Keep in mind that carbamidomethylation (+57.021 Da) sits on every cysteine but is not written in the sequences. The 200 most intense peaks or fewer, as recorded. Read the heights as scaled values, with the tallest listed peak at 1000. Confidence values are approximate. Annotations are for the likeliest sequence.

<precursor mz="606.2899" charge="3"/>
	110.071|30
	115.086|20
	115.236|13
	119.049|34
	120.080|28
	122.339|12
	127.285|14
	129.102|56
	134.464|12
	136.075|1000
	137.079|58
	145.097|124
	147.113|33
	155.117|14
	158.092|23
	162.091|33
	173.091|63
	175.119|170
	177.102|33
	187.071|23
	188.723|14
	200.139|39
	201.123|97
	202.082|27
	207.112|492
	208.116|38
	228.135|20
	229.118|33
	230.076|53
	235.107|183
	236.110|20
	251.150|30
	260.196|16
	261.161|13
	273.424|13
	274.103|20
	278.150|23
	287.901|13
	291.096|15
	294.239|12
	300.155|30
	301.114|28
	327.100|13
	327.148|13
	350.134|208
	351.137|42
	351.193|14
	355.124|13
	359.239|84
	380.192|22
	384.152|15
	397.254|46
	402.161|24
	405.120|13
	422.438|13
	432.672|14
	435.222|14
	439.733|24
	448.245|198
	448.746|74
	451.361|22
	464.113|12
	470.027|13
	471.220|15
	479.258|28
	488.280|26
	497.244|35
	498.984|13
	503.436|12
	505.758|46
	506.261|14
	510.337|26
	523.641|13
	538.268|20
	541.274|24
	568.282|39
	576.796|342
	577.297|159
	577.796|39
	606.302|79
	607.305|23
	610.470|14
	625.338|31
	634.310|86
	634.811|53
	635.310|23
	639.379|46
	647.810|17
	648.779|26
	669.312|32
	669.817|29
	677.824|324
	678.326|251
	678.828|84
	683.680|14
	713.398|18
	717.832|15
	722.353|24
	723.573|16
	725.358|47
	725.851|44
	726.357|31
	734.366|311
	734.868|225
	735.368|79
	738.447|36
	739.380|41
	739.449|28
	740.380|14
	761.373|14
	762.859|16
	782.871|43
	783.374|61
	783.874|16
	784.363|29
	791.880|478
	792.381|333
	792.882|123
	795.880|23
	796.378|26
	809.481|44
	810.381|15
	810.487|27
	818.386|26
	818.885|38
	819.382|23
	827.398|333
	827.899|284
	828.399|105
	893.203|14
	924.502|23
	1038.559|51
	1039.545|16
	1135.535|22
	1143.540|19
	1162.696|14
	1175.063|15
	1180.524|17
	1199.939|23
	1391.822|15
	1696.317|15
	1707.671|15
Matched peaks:
imm(Y): 136.075
a(2): 207.112
y(14)^2: 791.880
y(10)^2: 576.796
y(14)^2 isotope: 792.381
y(15)^2: 827.398
y(12)^2: 677.824
y(13)^2: 734.366
y(15)^2 isotope: 827.899
y(12)^2 isotope: 678.326
y(13)^2 isotope: 734.868
b(3): 350.134
y(7)^2: 448.245
b(2): 235.107
y(1): 175.119
y(10)^2 isotope: 577.297
y(14)^2 2nd isotope: 792.882
y(15)^2 2nd isotope: 828.399
internal-LS: 201.123
y(11)^2: 634.310
y(12)^2 2nd isotope: 678.828
y(3): 359.239
y(13)^2 2nd isotope: 735.368
y(7)^2 isotope: 448.746
y(14)-H2O^2 isotope: 783.374
imm(Y) isotope: 137.079
y(11)^2 isotope: 634.811
y(13)-H2O^2: 725.358
y(8)^2: 505.758
y(14)-H2O^2: 782.871
b(3) isotope: 351.137
y(6): 739.380
y(10)^2 2nd isotope: 577.796
y(10)-NH3^2: 568.282
a(2) isotope: 208.116
y(15)-NH3^2: 818.885
y(8)-NH3^2: 497.244
internal-DL: 229.118
y(12)-NH3^2: 669.312
y(5): 625.338
imm(H): 110.071
internal-ADL: 300.155
y(12)-NH3^2 isotope: 669.817
y(4): 488.280
y(15)-H2O^2: 818.386
y(6)-NH3: 722.353
y(7)-NH3^2: 439.733
y(9)^2: 541.274
y(15)-NH3^2 isotope: 819.382
internal-AD: 187.071
y(1)-NH3: 158.092
y(11)^2 2nd isotope: 635.310
internal-SDA: 274.103
b(2) isotope: 236.110
y(14)-H2O^2 2nd isotope: 783.874
y(6) isotope: 740.380
y(8)^2 isotope: 506.261
Peptide: YADLSDAAN[+0.9840]RNHEALR
Conf.: high
Modifications: deamidation on N9
Chemical formula: C75H117N25O28
Calculated mass: 1815.8500 Da
Intensity explained: 78%
Source protein: Peripherin (PRPH, P41219)
Location: 291-306
Observed mass: 1815.848 Da
Order taken from the database: A14-L15

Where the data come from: Sample origin: Homo sapiens. Conditions of this sample: clinical group: histologically normal; time: adult; material: spinal cord; extract: basic reversed-phase peptide fractionation; method: basic reversed-phase fractionation, LTQ Orbitrap Elite; fraction: 22. Digest: trypsin. The method of fragmentation was HCD.